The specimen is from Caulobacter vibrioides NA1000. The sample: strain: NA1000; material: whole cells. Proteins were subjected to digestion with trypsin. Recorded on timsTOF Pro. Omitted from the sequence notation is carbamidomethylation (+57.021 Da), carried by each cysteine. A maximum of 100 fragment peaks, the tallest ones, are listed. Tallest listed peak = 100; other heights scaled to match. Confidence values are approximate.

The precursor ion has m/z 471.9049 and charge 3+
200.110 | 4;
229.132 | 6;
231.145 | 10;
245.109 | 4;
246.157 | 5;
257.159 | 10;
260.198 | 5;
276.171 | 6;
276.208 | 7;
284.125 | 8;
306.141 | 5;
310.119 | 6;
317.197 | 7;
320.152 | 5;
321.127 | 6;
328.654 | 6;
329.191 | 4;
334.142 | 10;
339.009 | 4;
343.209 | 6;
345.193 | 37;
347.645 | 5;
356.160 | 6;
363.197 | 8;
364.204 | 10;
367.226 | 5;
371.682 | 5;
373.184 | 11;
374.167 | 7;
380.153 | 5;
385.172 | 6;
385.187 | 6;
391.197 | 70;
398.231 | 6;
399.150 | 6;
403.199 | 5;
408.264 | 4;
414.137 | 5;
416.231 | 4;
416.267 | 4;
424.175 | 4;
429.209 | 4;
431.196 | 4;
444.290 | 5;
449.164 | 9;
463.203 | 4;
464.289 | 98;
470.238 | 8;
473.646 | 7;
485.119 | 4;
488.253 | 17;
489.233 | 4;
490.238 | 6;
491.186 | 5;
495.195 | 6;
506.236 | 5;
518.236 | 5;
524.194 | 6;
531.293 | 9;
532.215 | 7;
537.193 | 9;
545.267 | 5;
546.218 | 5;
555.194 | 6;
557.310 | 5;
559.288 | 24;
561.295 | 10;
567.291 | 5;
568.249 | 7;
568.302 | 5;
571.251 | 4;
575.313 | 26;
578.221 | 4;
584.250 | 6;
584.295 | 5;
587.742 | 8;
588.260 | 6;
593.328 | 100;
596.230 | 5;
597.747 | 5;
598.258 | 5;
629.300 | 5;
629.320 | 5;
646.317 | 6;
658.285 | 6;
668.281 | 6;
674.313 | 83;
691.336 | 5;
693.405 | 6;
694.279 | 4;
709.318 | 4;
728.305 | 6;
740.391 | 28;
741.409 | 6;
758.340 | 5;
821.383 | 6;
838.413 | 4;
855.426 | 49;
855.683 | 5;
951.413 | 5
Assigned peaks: 260.198 -> y2 +LK, 464.289 -> y4 +GF, 593.328 -> y5 +E, 740.391 -> y6 +F, 855.426 -> y7 +D, 429.209 -> y11 3+, 276.171 -> b2 +KF, 391.197 -> b3 +D, 488.253 -> b4 +P, 559.288 -> b5 +A, 674.313 -> b6 +D, 821.383 -> b7 +F, 575.313 -> y5-H2O, 373.184 -> b3-H2O, 374.167 -> b3-NH3, 470.238 -> b4-H2O, 328.654 -> b6-H2O 2+, 363.197 -> a3, 531.293 -> a5, 646.317 -> a6, 284.125 -> internal DPA, 334.142 -> internal ADF, 399.150 -> internal DPAD, 431.196 -> internal FDPA, 449.164 -> internal DFEG
Peptide matches:
#1 KFDPADFEGFLK, probability 99%
Mods: none
Molecular formula: C68H96N14O19
Monoisotopic mass: 1412.6976 Da
Precursor mass error: -3.4 ppm
Bonds covered: 9 of 11
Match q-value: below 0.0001
Protein match: DUF72 domain-containing protein (CCNA_03207, A0A0H3CBQ6)
Species: Caulobacter vibrioides
Observed mass: 1412.693 Da
Order taken from the database: G9-F10, L11-K12